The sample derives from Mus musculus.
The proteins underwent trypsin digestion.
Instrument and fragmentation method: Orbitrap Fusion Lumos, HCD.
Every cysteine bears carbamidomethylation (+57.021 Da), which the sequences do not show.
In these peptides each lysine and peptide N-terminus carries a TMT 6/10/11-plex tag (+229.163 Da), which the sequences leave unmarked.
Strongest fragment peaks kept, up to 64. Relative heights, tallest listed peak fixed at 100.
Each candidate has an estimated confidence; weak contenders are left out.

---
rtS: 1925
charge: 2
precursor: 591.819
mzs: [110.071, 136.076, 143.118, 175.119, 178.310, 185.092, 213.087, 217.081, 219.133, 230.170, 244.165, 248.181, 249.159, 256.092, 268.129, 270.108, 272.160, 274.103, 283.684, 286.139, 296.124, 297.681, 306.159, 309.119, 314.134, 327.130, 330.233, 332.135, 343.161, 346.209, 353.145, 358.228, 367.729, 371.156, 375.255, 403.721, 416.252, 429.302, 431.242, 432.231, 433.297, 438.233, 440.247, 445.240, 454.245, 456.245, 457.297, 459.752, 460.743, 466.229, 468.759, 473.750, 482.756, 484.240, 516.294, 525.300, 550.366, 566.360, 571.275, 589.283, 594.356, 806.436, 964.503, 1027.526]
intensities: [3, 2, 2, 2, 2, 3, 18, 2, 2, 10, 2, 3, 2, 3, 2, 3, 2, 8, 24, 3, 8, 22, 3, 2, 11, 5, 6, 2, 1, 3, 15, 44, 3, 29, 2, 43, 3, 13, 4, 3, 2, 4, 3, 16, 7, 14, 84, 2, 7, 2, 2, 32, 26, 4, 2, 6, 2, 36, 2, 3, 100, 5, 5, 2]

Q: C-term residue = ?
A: Serine, i.e. S.

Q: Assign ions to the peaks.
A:
219.133 y2 +IS
589.283 y6
358.228 b1 +Q
457.297 b2 +V
594.356 b3 +H
346.209 b4^2 +P
806.436 b5 +D
403.721 b5^2
454.245 b6^2 +T
964.503 b7 +G
482.756 b7^2
571.275 y6-H2O
445.240 b6-H2O^2
473.750 b7-H2O^2
330.233 a1
429.302 a2
566.360 a3
185.092 internal PD-CO
213.087 internal PD
217.081 internal DT
256.092 internal DTG-H2O
272.160 internal TGI
274.103 internal DTG
296.124 internal PDT-H2O
314.134 internal PDT
371.156 internal PDTG
484.240 internal PDTGI
110.071 immonium H
230.170 cleaved tag

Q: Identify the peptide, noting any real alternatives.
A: QVHPDTGIS, probability 99%